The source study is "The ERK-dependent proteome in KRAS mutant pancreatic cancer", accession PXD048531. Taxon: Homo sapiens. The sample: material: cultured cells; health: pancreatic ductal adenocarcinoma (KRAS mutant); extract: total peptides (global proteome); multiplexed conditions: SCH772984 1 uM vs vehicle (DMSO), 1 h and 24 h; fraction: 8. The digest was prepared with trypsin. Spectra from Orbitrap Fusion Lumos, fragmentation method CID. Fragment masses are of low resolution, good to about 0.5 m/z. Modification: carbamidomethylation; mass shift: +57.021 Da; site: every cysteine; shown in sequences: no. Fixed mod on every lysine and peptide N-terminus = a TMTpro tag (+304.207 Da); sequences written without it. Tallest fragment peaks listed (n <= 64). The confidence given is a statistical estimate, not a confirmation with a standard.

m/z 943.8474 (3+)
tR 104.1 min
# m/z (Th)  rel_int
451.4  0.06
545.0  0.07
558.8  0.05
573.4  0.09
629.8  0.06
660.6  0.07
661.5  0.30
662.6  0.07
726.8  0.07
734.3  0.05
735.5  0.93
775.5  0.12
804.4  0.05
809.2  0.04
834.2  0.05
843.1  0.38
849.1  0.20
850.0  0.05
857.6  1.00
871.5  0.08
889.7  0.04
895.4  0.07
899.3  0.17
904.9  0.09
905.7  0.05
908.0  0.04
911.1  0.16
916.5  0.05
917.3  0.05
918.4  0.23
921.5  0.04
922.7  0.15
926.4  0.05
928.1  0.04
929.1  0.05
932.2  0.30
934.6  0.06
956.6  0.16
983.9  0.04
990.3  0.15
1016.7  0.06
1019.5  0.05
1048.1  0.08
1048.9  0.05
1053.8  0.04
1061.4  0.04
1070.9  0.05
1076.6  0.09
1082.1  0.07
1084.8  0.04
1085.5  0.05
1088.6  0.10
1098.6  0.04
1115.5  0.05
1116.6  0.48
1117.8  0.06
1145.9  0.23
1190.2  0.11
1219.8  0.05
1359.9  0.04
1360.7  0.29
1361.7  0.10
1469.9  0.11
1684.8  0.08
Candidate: SPSLDNPTPFPNLGPSENPLK 0.99
Precursor mass error: -0.1 ppm | Share of listed intensity explained: 66% | Bond coverage: 12 of 20 | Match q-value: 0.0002 | Protein's organism: Homo sapiens | Precursor neutral mass: 2828.520 Da
Peaks accounted for: 451.4: y1 | 545.0: y7^2 | 573.4: y8^2 | 661.5: y3 | 662.6: y3 13C | 735.5: y11^2 | 775.5: y4 | 804.4: b5 | 809.2: y12^2 | 843.1: b13^2 | 857.6: y13^2 | 871.5: b14^2 | 899.3: y14-18^2 | 908.0: y14^2 | 911.1: b15-18^2 | 918.4: b6 | 956.6: y15^2 | 1088.6: y7 | 1098.6: b8-18 | 1116.6: b8 | 1117.8: b8 13C | 1190.2: b20^2 | 1219.8: y20^2 | 1360.7: b10 | 1361.7: b10 13C | 1469.9: y11 | 1684.8: b13